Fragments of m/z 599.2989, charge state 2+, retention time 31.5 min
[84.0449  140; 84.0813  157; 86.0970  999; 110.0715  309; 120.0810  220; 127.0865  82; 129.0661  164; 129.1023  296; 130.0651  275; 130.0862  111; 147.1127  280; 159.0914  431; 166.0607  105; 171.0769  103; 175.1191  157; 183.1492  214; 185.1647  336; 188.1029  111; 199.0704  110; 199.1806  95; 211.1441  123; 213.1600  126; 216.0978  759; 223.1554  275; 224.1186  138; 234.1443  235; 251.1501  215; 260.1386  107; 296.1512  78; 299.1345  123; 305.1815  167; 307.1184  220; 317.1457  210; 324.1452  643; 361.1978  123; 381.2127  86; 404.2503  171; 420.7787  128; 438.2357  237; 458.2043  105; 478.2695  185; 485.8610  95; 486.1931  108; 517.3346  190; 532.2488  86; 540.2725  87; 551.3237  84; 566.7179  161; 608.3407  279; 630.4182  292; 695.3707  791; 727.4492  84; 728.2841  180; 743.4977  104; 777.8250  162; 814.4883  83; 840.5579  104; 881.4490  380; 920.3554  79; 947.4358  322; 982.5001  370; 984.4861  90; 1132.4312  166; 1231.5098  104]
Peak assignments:
ion	m/z
y1 +K	147.1127
y2 +S	234.1443
y3 +F	381.2127
y4 +G	438.2357
y5 +L	551.3237
y6 +G	608.3407
y7 +S	695.3707
y8 +W	881.4490
y9 +T	982.5001
b2 +TN	216.0978
b3 +T	317.1457
y1-H2O	129.1023
y1-NH3	130.0862
b2-NH3	199.0704
b3-H2O	299.1345
b4-NH3	486.1931
a2	188.1029
imm(K-NH3)	84.0813
imm(L/I)	86.0970
imm(F)	120.0810
imm(W)	159.0914
Interpretation: TNTWSGLGFSK (99%)
Modifications: none
Theoretical neutral mass: 1196.5826 Da
Precursor error: +0.6 ppm
Intensity explained: 47%
Bond coverage: 9 of 10
Source protein: Protein bicaudal C homolog 1 (BICC1, Q9H694)
Protein positions: 755-765
Neutral mass: 1196.583 Da
Order not shown by the fragments: T1-N2

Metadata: organism=Homo sapiens. Experimental condition: run type: fraction series; strain: Hep3B; material: cells; health: hepatocellular carcinoma; method: Q Exactive, data-dependent LC-MS/MS; fraction: fraction 12. Fragmentation: HCD.